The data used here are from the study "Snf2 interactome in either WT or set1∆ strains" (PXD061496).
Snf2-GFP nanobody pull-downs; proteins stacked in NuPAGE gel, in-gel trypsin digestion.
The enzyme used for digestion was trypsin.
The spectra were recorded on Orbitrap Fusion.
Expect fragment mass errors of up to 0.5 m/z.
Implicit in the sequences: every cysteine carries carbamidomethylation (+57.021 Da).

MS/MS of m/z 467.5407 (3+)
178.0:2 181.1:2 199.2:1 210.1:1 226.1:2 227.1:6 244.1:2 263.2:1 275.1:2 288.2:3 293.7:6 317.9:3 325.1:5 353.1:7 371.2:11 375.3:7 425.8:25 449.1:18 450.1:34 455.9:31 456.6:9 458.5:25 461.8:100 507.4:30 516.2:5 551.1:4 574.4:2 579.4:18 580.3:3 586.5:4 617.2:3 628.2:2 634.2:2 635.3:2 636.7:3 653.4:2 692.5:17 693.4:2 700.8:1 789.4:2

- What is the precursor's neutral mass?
  Applying (m/z − 1.00728) × 3 yields 1399.600 Da.

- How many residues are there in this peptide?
  A total of 12 residues.

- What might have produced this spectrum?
    QDGSYTYHSTNK (firm)

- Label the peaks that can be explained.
  227.1 = b2-NH3 | 293.7 = y5++ | 371.2 = b4-NH3 | 375.3 = y6++ | 425.8 = y7++ | 449.1 = y4 | 461.8 = parent-H2O+++ | 507.4 = y8++ | 551.1 = b5 | 579.4 = y10++ | 635.3 = b6-NH3 | 636.7 = y11++

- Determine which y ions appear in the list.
  y4, y5, y6, y7, y8, y10 and y11.